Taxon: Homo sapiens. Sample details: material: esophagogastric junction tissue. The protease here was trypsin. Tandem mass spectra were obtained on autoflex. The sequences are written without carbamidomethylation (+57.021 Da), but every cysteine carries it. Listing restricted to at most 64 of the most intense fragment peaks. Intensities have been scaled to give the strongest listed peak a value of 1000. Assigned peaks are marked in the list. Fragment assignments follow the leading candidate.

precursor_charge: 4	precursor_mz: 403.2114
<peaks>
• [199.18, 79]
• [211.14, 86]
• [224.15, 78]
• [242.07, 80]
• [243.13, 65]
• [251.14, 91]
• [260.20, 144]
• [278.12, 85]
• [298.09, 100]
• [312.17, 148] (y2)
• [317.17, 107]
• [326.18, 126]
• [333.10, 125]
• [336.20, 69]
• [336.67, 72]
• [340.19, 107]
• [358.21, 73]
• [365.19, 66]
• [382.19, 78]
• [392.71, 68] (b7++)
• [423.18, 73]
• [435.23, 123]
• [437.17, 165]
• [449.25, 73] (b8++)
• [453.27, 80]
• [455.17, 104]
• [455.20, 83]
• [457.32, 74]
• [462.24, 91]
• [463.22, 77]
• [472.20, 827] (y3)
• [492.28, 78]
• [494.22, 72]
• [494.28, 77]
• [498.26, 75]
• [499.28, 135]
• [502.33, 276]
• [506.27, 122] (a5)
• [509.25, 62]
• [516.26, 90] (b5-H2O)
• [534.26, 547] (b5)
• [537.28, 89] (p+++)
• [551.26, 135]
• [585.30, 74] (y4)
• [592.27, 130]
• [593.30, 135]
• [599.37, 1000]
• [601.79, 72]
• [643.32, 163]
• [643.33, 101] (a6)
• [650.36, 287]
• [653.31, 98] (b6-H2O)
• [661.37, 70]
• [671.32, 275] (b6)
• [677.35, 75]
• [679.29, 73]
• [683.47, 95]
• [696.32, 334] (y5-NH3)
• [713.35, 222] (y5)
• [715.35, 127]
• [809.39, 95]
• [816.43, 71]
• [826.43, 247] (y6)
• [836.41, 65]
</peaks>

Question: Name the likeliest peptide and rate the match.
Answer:
- HLAPDHLLQICHR	0.99

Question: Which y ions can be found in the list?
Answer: y2, y3, y4, y5 and y6.

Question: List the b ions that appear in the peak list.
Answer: b5, b6, b7 and b8.

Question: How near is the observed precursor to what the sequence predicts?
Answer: The mass error is -8.8 ppm, as the calculated m/z is 403.2150.